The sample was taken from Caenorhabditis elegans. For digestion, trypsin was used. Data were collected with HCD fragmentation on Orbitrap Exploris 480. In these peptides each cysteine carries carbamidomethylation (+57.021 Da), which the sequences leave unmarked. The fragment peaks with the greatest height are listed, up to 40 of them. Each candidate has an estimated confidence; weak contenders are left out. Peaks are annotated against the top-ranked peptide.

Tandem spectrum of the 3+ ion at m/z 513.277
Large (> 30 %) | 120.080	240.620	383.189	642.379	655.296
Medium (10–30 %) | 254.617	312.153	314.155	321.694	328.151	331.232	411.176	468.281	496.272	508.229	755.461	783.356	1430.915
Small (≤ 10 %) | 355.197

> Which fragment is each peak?
imm. F 120.080
b4++ 254.617
int(PVD) 312.153
y6++ 321.694
b5++ 328.151
y3 331.232
int(PVDA) 383.189
b3 411.176
int(PVDAI) 496.272
b4 508.229
y6 642.379
b5 655.296
y7 755.461
b6 783.356

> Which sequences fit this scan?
{"HSWPFQLPVDAIK": 0.99}

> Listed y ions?
y3, y6 and y7.

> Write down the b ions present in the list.
b3, b4, b5 and b6.

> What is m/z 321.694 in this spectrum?
That's y6++ at m/z 321.694, in other words the last 6 residues (PVDAIK), charge 2+.